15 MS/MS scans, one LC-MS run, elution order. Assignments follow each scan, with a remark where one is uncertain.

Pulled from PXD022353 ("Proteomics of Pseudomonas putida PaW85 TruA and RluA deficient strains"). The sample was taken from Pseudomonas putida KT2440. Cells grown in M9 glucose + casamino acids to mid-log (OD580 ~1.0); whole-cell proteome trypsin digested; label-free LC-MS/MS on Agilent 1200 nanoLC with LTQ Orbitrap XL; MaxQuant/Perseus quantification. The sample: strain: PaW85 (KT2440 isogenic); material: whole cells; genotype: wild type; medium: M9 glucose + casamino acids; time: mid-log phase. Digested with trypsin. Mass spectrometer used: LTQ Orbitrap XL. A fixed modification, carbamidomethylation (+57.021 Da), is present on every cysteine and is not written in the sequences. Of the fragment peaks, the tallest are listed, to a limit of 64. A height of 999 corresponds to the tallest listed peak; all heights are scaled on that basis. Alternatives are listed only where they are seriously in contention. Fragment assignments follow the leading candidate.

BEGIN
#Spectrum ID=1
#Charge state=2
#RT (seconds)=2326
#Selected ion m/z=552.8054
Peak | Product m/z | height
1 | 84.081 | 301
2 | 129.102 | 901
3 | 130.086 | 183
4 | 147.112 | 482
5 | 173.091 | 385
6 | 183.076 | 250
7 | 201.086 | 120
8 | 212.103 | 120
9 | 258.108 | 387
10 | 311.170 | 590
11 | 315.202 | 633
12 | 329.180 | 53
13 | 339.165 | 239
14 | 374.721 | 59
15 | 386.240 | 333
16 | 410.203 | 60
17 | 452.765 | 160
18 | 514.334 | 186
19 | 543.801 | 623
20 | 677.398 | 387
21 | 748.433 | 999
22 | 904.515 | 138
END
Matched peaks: y_1 +K 147.11; y_3 +PA 315.20; y_4 +A 386.24; y_5 +K 514.33; y_6 +Y 677.40; y_7 +A 748.43; y_7 2+ 374.72; y_9 2+ +GV 452.77; b_2 +EA 201.09; b_3 +G 258.11; y_1-H2O 129.10; y_1-NH3 130.09; b_2-H2O 183.08; b_4-H2O 339.17; b_5-H2O 410.20; a_2 173.09; precursor-H2O 2+ 543.80; imm(K-NH3) 84.08
Call: EAGVAYKAPAK
Match confidence: fairly high, 95%
Cleavages seen: 8 of 10

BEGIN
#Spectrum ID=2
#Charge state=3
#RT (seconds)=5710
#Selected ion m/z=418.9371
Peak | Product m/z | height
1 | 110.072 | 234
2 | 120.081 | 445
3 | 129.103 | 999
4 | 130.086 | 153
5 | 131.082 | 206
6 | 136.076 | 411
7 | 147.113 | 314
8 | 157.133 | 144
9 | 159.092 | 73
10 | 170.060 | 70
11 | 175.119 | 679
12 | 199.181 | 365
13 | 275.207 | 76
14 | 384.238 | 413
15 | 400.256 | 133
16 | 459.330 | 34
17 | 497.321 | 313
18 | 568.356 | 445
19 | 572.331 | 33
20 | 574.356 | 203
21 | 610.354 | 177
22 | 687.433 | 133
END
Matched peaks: y_1 +K 147.11; y_2 +K 275.21; y_4 +AL 459.33; y_5 +D 574.36; y_6 +L 687.43; b_3 +RVQ 384.24; b_4 +L 497.32; b_5 +A 568.36; y_1-H2O 129.10; y_1-NH3 130.09; b_2-NH3 2+ 120.08
Call: RVQLALDALKK
Match confidence: fairly high, 90%
Cleavages seen: 7 of 10

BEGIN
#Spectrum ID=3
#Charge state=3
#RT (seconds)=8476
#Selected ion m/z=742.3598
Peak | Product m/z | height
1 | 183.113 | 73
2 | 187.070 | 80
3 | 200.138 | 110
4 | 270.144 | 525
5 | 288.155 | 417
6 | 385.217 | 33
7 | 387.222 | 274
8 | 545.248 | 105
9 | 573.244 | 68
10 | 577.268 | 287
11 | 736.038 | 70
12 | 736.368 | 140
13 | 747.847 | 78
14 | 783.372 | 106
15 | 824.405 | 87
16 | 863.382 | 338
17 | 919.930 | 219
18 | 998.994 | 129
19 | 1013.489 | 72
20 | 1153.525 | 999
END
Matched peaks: y_9 1153.53; y_9 2+ 577.27; y_14 2+ 747.85; y_15 2+ +A 783.37; y_16 2+ +C 863.38; y_17 2+ +I 919.93; b_3 +SSI 288.16; b_4 +V 387.22; b_3-H2O 270.14
Call: SSIVICAGGGGIPTMYDENRK
Match confidence: fairly high, 90%
Cleavages seen: 6 of 20

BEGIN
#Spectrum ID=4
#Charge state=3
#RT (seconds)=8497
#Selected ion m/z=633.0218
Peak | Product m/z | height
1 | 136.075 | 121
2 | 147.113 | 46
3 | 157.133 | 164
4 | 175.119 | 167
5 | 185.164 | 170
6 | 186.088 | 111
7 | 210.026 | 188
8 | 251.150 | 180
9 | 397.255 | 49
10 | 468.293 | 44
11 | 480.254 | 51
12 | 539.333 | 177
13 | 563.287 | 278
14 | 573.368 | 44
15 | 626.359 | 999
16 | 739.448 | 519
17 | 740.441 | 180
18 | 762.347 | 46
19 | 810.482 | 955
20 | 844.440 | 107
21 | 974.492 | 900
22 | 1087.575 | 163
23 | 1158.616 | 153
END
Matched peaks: y_1 +K 147.11; y_3 +HL 397.26; y_4 +A 468.29; y_5 +A 539.33; y_6 +S 626.36; y_7 +L 739.45; y_8 +A 810.48; b_10 974.49; b_11 +I 1087.58; b_12 +A 1158.62; internal HL 251.15
Call: KVVFVGDGDGIALSAAHLK
Match confidence: high, 99%
Cleavages seen: 8 of 18

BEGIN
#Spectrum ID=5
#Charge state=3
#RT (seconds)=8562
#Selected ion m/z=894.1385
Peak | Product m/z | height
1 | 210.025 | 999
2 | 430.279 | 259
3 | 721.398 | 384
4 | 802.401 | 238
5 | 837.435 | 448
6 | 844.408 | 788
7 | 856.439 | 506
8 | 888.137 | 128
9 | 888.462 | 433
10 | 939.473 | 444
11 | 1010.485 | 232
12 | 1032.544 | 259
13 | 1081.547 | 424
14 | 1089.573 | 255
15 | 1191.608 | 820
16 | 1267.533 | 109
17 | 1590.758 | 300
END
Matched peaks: y_4 430.28; y_7 +EQD 802.40; y_8 +H 939.47; y_9 +A 1010.49; y_10 +A 1081.55; y_20 2+ 1089.57; y_22 2+ +GF 1191.61; y_23 3+ +K 837.44; precursor-H2O 3+ 888.14; precursor-NH3 3+ 888.46
Call: LGKGFDEVDGKIVLQAAHEQDLAAR
Match confidence: fairly high, 90%
Cleavages seen: 8 of 24

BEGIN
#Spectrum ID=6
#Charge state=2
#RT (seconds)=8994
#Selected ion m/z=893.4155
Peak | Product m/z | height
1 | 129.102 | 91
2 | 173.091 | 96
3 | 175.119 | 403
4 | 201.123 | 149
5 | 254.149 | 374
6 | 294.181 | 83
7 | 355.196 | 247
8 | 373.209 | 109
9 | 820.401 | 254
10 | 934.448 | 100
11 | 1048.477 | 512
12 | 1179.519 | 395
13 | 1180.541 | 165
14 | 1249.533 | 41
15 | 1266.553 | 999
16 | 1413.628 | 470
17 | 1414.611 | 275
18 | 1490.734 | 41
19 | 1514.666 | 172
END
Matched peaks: y_1 +R 175.12; y_7 820.40; y_8 +N 934.45; y_9 +N 1048.48; y_10 +M 1179.52; y_11 +S 1266.55; y_12 +F 1413.63; y_13 +T 1514.67; b_2 +AT 173.09; b_4 +VT 373.21; y_11-NH3 1249.53; b_3-H2O 254.15; b_4-H2O 355.20; internal TV 201.12
Call: ATVTFSMNNSEMNAIR
Match confidence: high, 99%
Cleavages seen: 9 of 15

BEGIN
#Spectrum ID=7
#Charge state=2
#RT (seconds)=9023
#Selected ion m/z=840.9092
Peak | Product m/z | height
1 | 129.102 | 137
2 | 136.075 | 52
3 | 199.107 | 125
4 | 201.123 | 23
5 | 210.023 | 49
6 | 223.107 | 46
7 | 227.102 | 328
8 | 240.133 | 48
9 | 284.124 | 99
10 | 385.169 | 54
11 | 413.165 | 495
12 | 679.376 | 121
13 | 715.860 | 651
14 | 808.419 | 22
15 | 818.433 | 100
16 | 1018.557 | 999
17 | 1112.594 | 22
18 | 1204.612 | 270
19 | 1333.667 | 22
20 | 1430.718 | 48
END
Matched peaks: y_7 679.38; y_8 +E 808.42; y_10 +PL 1018.56; y_12 +GE 1204.61; y_13 +E 1333.67; y_14 +P 1430.72; y_14 2+ 715.86; y_1-H2O 129.10; a_2 223.11; internal PE-CO 199.11; internal PE 227.10; internal PEG 284.12; internal PEGE 413.17; imm(Y) 136.08
Call: YSPEGEPLETGGGIFK
Match confidence: fairly high, 90%
Cleavages seen: 6 of 15

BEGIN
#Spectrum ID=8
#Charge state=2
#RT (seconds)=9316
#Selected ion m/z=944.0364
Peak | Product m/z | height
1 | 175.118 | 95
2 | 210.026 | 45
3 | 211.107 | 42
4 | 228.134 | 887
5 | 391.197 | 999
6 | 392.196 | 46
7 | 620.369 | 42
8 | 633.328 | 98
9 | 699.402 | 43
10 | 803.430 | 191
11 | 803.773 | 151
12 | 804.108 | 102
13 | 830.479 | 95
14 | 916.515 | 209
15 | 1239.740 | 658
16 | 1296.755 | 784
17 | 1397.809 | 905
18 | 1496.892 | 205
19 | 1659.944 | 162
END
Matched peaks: y_1 +R 175.12; y_5 633.33; y_7 +AV 803.43; y_8 +I 916.52; y_11 +PLI 1239.74; y_11 2+ 620.37; y_12 +G 1296.76; y_13 +T 1397.81; y_13 2+ 699.40; y_15 +YV 1659.94; y_15 2+ 830.48; b_2 +VQ 228.13; b_3 +Y 391.20; b_14 1496.89; b_2-NH3 211.11
Call: VQYVTGPLIIAVNKTDR
Match confidence: high, 98%
Cleavages seen: 10 of 16

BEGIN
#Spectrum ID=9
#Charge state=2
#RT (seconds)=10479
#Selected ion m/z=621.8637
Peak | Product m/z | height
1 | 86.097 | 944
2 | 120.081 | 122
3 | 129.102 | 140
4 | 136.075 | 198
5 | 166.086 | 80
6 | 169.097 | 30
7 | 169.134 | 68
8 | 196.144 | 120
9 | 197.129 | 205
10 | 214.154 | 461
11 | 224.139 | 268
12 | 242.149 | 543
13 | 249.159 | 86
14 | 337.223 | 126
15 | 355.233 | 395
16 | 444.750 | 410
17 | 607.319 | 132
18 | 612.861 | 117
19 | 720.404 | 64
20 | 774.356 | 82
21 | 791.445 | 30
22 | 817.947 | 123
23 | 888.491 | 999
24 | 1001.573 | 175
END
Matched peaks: y_5 607.32; y_6 +L 720.40; y_7 +A 791.45; y_8 +P 888.49; y_8 2+ 444.75; y_9 +L 1001.57; b_2 +QL 242.15; b_3 +L 355.23; y_1-H2O 129.10; b_2-H2O 224.14; b_3-H2O 337.22; a_2 214.15; precursor-H2O 2+ 612.86; internal PA 169.10; imm(L/I) 86.10; imm(F) 120.08
Call: QLLPALAQFNK
Match confidence: high, 99%
Cleavages seen: 5 of 10

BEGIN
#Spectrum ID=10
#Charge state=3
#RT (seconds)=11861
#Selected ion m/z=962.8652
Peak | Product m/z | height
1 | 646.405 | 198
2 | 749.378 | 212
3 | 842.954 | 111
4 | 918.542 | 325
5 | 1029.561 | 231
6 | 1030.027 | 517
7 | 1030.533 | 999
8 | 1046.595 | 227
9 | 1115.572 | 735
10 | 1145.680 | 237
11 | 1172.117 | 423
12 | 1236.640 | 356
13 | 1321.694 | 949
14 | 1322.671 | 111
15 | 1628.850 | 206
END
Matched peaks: y_6 646.41; y_9 +SGK 918.54; y_10 +Q 1046.60; y_11 +V 1145.68; b_14 1628.85; y_10-NH3 1029.56; b_13-H2O 2+ 749.38
Call: IVETLTRLEDDETLLVQSGKPVGVFK
Match confidence: low, 60%

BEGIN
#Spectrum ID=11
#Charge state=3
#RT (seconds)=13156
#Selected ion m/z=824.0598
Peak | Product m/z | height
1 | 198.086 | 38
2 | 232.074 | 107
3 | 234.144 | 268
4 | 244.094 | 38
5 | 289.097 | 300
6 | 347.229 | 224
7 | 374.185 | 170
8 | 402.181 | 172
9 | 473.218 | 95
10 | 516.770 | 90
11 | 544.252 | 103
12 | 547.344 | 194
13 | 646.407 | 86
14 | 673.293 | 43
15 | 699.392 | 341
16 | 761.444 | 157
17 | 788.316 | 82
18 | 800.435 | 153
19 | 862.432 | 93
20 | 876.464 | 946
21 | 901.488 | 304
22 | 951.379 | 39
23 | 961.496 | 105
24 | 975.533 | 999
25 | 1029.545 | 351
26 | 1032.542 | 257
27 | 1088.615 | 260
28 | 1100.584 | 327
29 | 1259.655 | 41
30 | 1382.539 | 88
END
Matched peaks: y_2 +SK 234.14; y_3 +L 347.23; y_5 +SL 547.34; y_6 +V 646.41; y_7 +D 761.44; y_8 +D 876.46; y_9 +V 975.53; y_10 +L 1088.62; b_2 +AC 232.07; b_3 +G 289.10; b_4 +I 402.18; b_5 +A 473.22; b_6 +A 544.25; b_7 +E 673.29; b_8 +D 788.32; b_9 +Y 951.38; b_13 1382.54; a_4 374.19; internal DQ 244.09
Call: ACGIAAEDYSTDQLVDDVSLLSK
Match confidence: high, 99%
Cleavages seen: 16 of 22
Apparently also in the isolation window: KALGDDYVVALNLAQTTPQWLR/3 at m/z 824.78, with y_5 699.39; y_6 800.44; b_8 862.43; y_7 901.49; b_9 961.50; y_8 1029.55; y_9 1100.58; b_12 1259.66

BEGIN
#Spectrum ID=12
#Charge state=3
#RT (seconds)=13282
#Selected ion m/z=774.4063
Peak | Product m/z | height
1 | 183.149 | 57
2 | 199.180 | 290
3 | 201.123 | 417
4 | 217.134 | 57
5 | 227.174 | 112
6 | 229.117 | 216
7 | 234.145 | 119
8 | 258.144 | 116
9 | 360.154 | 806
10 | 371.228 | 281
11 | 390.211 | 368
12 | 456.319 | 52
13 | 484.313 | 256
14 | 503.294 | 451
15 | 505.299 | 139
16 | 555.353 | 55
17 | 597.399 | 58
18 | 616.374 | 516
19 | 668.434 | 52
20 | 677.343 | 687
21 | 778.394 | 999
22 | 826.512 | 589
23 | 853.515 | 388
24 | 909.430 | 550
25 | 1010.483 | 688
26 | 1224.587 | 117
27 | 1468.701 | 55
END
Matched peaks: y_2 +SK 234.15; y_5 +ASL 505.30; y_7 +GD 677.34; y_8 +T 778.39; y_9 +M 909.43; y_10 +T 1010.48; y_12 +DV 1224.59; y_14 +PF 1468.70; b_2 +LL 227.17; b_4 +SG 371.23; b_5 +L 484.31; b_6 +L 597.40; b_7 +A 668.43; b_9 +GQ 853.52; a_2 199.18; a_5 456.32; internal LS 201.12; internal LSG 258.14; internal PFD 360.15
Call: LLSGLLAGQPFDVTMTGDASLSK
Match confidence: high, 99%
Cleavages seen: 13 of 22

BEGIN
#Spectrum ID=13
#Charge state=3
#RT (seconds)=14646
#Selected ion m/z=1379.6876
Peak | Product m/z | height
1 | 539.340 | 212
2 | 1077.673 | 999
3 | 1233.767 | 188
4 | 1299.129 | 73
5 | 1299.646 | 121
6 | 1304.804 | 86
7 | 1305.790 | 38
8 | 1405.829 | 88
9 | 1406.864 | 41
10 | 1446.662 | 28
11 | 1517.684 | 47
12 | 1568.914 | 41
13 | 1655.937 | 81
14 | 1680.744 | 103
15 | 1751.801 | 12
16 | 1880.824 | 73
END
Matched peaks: y_11 1077.67; y_11 2+ 539.34; y_13 +GV 1233.77; y_14 +A 1304.80; y_15 +T 1405.83; y_16 +Y 1568.91; y_17 +S 1655.94; b_12 1446.66; b_13 +A 1517.68; b_14 +Y 1680.74; b_15 +A 1751.80; b_16 +E 1880.82
Call: EVFIYNVADHEEAYAETDSQGISYTAGVPPVAAALLVAR
Match confidence: fairly high, 90%
Cleavages seen: 11 of 38

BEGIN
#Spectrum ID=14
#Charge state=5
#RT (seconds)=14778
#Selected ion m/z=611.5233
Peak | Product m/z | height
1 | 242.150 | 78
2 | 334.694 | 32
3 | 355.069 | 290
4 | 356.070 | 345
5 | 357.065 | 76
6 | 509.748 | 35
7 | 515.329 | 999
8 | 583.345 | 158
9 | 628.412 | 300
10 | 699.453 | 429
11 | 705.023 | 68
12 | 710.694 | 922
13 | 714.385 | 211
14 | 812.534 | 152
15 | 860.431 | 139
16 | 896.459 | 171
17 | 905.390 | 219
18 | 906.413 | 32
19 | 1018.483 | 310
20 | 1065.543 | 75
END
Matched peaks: y_5 2+ 334.69; y_14 2+ 860.43; y_18 2+ 1065.54; y_18 3+ 710.69; b_2 +LQ 242.15; b_5 +VEL 583.35; b_6 +M 714.39
Call: LQVELMPLPELAHSDVQAWIDHLDRK
Match confidence: low, 60%

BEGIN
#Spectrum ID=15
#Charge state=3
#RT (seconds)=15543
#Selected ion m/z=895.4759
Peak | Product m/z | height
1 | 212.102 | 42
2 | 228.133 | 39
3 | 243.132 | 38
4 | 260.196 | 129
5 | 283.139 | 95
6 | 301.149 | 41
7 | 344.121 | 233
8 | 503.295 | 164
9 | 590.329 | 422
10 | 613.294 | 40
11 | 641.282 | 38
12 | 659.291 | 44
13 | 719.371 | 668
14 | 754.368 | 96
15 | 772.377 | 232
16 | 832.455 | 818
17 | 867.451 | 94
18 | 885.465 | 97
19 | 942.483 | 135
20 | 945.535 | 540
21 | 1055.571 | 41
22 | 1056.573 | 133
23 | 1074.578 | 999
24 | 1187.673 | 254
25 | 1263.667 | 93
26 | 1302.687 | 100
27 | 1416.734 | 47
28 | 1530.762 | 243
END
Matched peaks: y_2 +LK 260.20; y_4 +GW 503.30; y_5 +S 590.33; y_6 +E 719.37; y_7 +I 832.46; y_8 +I 945.54; y_9 +E 1074.58; y_10 +I 1187.67; y_11 +D 1302.69; y_12 +N 1416.73; y_13 +N 1530.76; b_4 301.15; b_8 659.29; b_9 +L 772.38; b_10 +I 885.47; b_11 +G 942.48; b_12 +L 1055.57; y_9-H2O 1056.57; b_3-H2O 212.10; b_4-H2O 283.14; b_8-H2O 641.28; b_9-H2O 754.37; b_10-H2O 867.45; internal EL 243.13; internal NND 344.12
Call: AASAATGELIGLVNNDIEIIESGWLK
Match confidence: high, 99%
Cleavages seen: 17 of 25